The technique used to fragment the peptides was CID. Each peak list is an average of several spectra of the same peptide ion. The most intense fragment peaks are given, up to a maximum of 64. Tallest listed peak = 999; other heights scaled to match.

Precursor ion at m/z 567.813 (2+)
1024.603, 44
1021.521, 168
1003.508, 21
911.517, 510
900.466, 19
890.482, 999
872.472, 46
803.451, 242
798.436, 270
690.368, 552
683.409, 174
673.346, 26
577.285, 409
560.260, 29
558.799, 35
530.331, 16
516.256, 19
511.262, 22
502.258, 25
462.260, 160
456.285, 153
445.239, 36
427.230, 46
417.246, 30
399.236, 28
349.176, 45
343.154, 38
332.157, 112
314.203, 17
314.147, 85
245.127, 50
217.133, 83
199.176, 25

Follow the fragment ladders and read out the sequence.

The precursor, m/z 567.813 with charge state 2+, has neutral mass 1133.611 Da.

Take water plus a proton (19.018) as the start and read the y series from the C-terminus:
y? 349.176: +330.158 = an open gap
y? 462.260: +113.084 = L/I
y? 577.285: +115.025 = D
y? 690.368: +113.083 = L/I
y? 803.451: +113.083 = L/I
y? 890.482: +87.031 = S
y? 1021.521: +131.039 = M
How far from the last y ion to MH+? 113.10 = L/I

b series, reading in from the N-terminus, initial value a proton (1.007):
b2 245.127: +244.120 = possibly F + P, or L/I + M
b3 332.157: +87.030 = S
b4 445.239: +113.082 = L/I
b6 673.346: +228.107 = possibly D + L/I, or E + V, or M + P

What the steps support is LMSLLDL<gap 330.158>; they leave the rest open. L = Leu or Ile.

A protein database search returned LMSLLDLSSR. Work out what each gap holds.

SSR weighs 330.165, for the gap of 330.158.
Its calculated mass is 1133.611 Da, and the precursor gives 1133.611.

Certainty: 99%
Peak assignments: a2 at 217.133, b2 at 245.127, b3-H2O at 314.147, int SLL at 314.203, b3 at 332.157, y3 at 349.176, a4 at 417.246, b4-H2O at 427.230, b4 at 445.239, y4 at 462.260, y9-H2O^2+ at 502.258, y9^2+ at 511.262, parent-H2O^2+ at 558.799, y5-NH3 at 560.260, y5 at 577.285, b6 at 673.346, y6 at 690.368, y7 at 803.451, y8-H2O at 872.472, y8 at 890.482, y9-H2O at 1003.508, y9 at 1021.521